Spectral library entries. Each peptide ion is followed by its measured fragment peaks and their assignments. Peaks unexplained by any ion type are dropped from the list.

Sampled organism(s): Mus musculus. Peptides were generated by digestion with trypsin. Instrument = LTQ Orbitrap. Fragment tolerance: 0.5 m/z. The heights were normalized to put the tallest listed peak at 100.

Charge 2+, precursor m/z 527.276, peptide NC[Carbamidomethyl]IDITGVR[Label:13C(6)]
181.3 3 y1
258.0 4 b2-17
275.0 45 b2
280.3 4 y2
337.3 14 y3
371.1 3 b3-17
388.2 25 b3
438.4 23 y4
470.3 9 y8^2
503.3 8 b4
517.8 46 p-18^2
551.5 15 y5
599.4 3 b5-17
616.2 6 b5
666.6 48 y6
700.4 3 b6-17
717.5 5 b6
761.6 3 y7-18
779.5 100 y7
856.4 2 b8-17
873.6 5 b8
Estimated probability: 0.99

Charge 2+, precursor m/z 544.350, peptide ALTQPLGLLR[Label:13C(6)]
185.1 2 b2
286.2 2 b3
294.4 2 y2
396.2 7 b4-18
414.2 4 b4
443.4 6 y8-18^2
452.4 15 y8^2
464.3 3 y4
535.4 100 p-18^2
624.4 2 b6
674.5 40 y6
794.6 2 b8
802.6 6 y7
903.8 7 y8
Estimated probability: 0.99

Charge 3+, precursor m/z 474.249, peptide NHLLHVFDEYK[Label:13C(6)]
252.1 9 b2
298.2 5 y2-18
308.3 18 b5^2
316.2 45 y2
357.7 12 b6^2
403.7 7 y6^2
427.2 5 y3-18
431.3 9 b7^2
436.3 12 y10^3
445.3 5 y3
488.9 26 b8^2
529.0 8 y8^2
553.4 100 b9^2
560.3 8 y4
585.5 27 y9^2
615.2 22 b5
616.3 3 b5 M+1
634.9 6 b10^2
653.9 4 y10^2
707.3 28 y5
708.3 4 y5 M+1
806.4 15 y6
807.4 5 y6 M+1
Estimated probability: 0.99

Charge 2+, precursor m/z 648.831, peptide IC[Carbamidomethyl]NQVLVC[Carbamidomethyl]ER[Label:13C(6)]
274.2 15 b2
470.2 100 y3
516.2 15 b4
569.1 74 y4
592.3 21 y9^2
615.0 42 b5
639.6 10 p-18^2
682.3 98 y5
683.4 6 y5 M+1
728.2 15 b6
781.3 41 y6
909.3 12 y7
970.4 4 b8-17
987.4 5 b8
1023.4 80 y8
1024.4 8 y8 M+1
1116.3 5 b9
Estimated probability: 0.99

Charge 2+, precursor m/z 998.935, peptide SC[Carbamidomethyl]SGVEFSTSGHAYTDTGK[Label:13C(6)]
311.3 21 y3
426.3 13 y4
463.3 8 a5
473.3 11 b5-18
509.4 9 y5-18
527.3 18 y5
690.5 39 y6
749.2 12 b7-18
754.1 11 y14^2
761.5 38 y7
767.3 11 b7
832.0 34 y16^2
866.5 14 y17-18^2
875.3 57 y17^2
898.6 21 y8
923.0 10 b18^2
955.4 80 y9 or b9
990.0 38 p-18^2
1042.6 50 y10
1143.6 43 y11
1212.7 11 y12-18
1218.6 13 b12-18
1230.6 100 y12
1236.6 40 b12
1289.6 10 b13-18
1307.5 64 b13
1308.6 10 b13 M+1
1377.7 94 y13
1470.5 73 b14
1488.8 23 y14-18
1506.8 56 y14
1553.7 9 b15-18
1571.7 19 b15
1668.7 20 b16-18
1686.6 94 b16
1687.7 19 b16 M+1
1769.7 11 b17-18
1787.9 13 b17
Estimated probability: 0.99